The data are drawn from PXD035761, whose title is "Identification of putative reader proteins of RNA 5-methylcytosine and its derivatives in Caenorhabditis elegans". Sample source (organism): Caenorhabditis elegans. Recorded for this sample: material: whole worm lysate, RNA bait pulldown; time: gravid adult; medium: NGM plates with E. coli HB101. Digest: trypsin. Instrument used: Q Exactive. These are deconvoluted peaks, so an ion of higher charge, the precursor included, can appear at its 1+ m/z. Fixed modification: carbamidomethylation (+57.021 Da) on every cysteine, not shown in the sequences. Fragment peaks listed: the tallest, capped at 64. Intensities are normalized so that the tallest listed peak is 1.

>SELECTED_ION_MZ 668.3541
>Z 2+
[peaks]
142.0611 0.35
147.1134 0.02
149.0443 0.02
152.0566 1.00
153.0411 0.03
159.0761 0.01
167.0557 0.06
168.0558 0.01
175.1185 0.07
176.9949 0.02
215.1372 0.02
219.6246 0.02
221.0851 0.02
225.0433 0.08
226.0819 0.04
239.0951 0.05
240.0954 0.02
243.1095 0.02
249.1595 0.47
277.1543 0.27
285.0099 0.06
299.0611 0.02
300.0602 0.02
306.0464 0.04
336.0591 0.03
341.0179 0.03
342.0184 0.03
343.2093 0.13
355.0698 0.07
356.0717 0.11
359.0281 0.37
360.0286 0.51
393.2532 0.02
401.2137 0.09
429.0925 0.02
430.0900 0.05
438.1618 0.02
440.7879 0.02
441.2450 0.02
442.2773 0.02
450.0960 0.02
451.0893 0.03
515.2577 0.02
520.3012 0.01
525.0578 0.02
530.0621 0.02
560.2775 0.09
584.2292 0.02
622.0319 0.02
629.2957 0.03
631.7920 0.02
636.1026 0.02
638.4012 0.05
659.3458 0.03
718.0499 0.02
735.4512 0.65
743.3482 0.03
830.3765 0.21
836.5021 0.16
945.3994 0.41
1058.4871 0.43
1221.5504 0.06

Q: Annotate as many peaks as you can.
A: 175.1185 [y1 +R]; 343.2093 [y3 +PA]; 442.2773 [y4 +V]; 638.4012 [y6 +PV]; 735.4512 [y7 +P]; 836.5021 [y8 +T]; 240.0954 [b3-18]; 584.2292 [b6-17]; 659.3458 [p-18^2+]

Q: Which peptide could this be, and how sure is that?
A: GAENQTPPVVPAR
Posterior probability: 99%

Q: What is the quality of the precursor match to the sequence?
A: The deviation from the calculated m/z of 668.3544 is -0.5 ppm.

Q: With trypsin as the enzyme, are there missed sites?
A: It has none.